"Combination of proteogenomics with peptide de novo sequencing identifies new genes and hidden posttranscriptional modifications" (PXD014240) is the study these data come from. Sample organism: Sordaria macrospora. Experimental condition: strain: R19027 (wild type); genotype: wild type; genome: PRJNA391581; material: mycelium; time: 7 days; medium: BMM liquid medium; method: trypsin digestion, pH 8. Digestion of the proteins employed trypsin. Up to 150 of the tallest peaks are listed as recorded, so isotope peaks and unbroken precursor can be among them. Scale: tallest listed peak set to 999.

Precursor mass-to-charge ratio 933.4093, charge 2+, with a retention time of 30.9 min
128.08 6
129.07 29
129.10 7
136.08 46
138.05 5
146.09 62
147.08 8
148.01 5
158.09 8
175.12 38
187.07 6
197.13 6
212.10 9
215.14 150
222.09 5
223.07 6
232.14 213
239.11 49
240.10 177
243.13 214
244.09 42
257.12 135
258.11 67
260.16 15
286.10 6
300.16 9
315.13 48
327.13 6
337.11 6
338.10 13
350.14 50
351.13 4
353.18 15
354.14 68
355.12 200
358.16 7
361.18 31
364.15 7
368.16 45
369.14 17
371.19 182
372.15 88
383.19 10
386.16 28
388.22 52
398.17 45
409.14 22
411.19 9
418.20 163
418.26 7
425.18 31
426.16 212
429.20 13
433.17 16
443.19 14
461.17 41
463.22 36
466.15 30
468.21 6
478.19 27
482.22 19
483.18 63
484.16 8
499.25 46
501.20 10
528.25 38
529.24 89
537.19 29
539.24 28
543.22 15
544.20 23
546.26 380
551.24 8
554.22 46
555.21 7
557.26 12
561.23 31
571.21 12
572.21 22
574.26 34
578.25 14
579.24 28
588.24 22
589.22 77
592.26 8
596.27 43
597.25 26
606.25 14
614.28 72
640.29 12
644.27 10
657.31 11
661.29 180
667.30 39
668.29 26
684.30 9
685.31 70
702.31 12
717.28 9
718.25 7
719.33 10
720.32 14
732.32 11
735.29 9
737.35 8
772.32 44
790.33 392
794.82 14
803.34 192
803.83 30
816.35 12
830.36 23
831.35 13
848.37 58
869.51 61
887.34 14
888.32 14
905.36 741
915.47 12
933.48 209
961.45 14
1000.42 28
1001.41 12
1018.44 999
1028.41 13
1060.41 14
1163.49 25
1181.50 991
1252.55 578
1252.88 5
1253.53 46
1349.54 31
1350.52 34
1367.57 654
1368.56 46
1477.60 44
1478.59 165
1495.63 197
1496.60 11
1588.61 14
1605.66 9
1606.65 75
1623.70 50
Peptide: LEQQDAYLDEDQGEGR [0.99]
Modified residues: none; Monoisotopic mass: 1864.8075 Da; Share of listed intensity explained: 79%; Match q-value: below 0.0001; From protein: Calcium permease (SMACR_04124, A0A8S8ZGD2); Species: Sordaria macrospora; Measured neutral mass: 1864.804 Da; Residues whose order the peaks leave open: L1-E2
Fragment matches: 175.12 y1; 232.14 y2; 361.18 y3; 418.20 y4; 546.26 y5; 661.29 y6; 790.33 y7; 905.36 y8; 1018.44 y9; 1181.50 y10; 1252.55 y11; 1367.57 y12; 1495.63 y13; 1623.70 y14; 243.13 b2; 371.19 b3; 499.25 b4; 614.28 b5; 685.31 b6; 848.37 b7; 158.09 y1-NH3; 528.25 y5-H2O; 529.24 y5-NH3; 644.27 y6-NH3; 772.32 y7-H2O; 887.34 y8-H2O; 888.32 y8-NH3; 1000.42 y9-H2O; 1001.41 y9-NH3; 1163.49 y10-H2O; 1349.54 y12-H2O; 1477.60 y13-H2O; 1478.59 y13-NH3; 1605.66 y14-H2O; 1606.65 y14-NH3; 803.34 y14-H2O++; 803.83 y14-NH3++; 353.18 b3-H2O; 482.22 b4-NH3; 596.27 b5-H2O; 597.25 b5-NH3; 667.30 b6-H2O; 668.29 b6-NH3; 830.36 b7-H2O; 831.35 b7-NH3; 215.14 a2; 187.07 int DA; 240.10 int EQ-H2O; 244.09 int QD; 257.12 int QQ; 258.11 int EQ; 315.13 int QDA; 350.14 int DAY; 358.16 int LDE; 368.16 int EQQ-H2O; 372.15 int QQD; 386.16 int EQQ; 443.19 int QQDA; 463.22 int DAYL; 478.19 int QDAY; 501.20 int EQQD; 136.08 immonium Y